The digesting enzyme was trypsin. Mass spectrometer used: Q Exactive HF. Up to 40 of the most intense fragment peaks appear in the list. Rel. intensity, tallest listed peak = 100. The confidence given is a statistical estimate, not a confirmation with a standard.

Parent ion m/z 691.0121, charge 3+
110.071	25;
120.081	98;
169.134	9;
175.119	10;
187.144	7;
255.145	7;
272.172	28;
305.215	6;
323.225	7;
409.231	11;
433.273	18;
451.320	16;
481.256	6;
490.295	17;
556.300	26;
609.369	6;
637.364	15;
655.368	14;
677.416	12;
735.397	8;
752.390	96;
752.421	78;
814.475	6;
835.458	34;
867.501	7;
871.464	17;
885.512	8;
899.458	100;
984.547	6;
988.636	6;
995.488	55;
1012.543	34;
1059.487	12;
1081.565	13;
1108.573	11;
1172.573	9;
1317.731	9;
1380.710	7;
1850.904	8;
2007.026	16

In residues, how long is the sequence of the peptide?
Length: 14 residues.

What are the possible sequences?
(tmtpro)-QGFDFLC(cam)M(ox)PVFHPR
Match probability: 99%

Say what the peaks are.
175.119 (y1 +R), 272.172 (y2 +P), 409.231 (y3 +H), 556.300 (y4 +F), 655.368 (y5 +V), 752.421 (y6 +P), 1059.487 (y8 +C(cam)M(ox)), 433.273 (b1 +(tmtpro)-Q), 490.295 (b2 +G), 637.364 (b3 +F), 752.390 (b4 +D), 899.458 (b5 +F), 1012.543 (b6 +L), 1172.573 (b7 +C(cam)), 255.145 (y2-17), 735.397 (y6-17), 835.458 (y7-64), 995.488 (y8-64), 1108.573 (y9-64), 609.369 (a3), 871.464 (a5), 984.547 (a6), 481.256 (int PVFH), 110.071 (immonium H), 120.081 (immonium F), 305.215 (intact tag)

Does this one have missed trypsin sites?
Zero.